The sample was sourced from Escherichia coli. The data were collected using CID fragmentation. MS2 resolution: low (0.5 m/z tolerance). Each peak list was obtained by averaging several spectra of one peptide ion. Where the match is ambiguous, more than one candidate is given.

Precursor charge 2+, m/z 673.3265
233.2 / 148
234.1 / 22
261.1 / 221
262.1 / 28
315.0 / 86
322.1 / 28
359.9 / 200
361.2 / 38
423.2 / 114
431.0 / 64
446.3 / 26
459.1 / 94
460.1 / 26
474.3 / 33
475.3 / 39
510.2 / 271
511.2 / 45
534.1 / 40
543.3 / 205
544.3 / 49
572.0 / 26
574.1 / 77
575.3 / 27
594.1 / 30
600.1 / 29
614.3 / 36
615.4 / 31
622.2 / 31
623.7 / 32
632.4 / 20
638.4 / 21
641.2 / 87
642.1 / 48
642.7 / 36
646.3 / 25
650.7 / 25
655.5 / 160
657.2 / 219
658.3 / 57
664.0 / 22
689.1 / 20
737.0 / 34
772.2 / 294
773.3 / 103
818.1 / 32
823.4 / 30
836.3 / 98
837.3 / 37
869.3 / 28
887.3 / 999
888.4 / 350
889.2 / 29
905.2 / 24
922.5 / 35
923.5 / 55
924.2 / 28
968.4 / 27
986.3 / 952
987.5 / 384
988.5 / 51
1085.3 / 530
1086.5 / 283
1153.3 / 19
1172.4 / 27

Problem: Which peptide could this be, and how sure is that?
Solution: FLVVDDFSTM[Oxidation]R
Certainty: firm, 99%

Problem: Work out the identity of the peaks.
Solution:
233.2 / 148 a2
234.1 / 22 none
261.1 / 221 b2
262.1 / 28 none
315.0 / 86 none
322.1 / 28 y2
359.9 / 200 b3
361.2 / 38 none
423.2 / 114 y3
431.0 / 64 none
446.3 / 26 none
459.1 / 94 b4
460.1 / 26 b4+i
474.3 / 33 none
475.3 / 39 none
510.2 / 271 y4
511.2 / 45 y4+i
534.1 / 40 none
543.3 / 205 y9^2
544.3 / 49 none
572.0 / 26 none
574.1 / 77 b5
575.3 / 27 none
594.1 / 30 none
600.1 / 29 none
614.3 / 36 none
615.4 / 31 none
622.2 / 31 none
623.7 / 32 none
632.4 / 20 none
638.4 / 21 none
641.2 / 87 none
642.1 / 48 none
642.7 / 36 none
646.3 / 25 none
650.7 / 25 none
655.5 / 160 none
657.2 / 219 y5
658.3 / 57 y5+i
664.0 / 22 none
689.1 / 20 b6
737.0 / 34 none
772.2 / 294 y6
773.3 / 103 y6+i
818.1 / 32 none
823.4 / 30 none
836.3 / 98 b7
837.3 / 37 b7+i
869.3 / 28 y7-H2O
887.3 / 999 y7
888.4 / 350 y7+i
889.2 / 29 none
905.2 / 24 b8-H2O
922.5 / 35 none
923.5 / 55 b8
924.2 / 28 none
968.4 / 27 y8-H2O
986.3 / 952 y8
987.5 / 384 none
988.5 / 51 none
1085.3 / 530 y9
1086.5 / 283 y9+i
1153.3 / 19 b10-H2O
1172.4 / 27 none

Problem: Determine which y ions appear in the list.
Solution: y2, y3, y4, y5, y6, y7, y8 and y9.

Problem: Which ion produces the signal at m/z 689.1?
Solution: The signal at m/z 689.1 corresponds to b6, namely the first 6 residues (FLVVDD), charge 1+.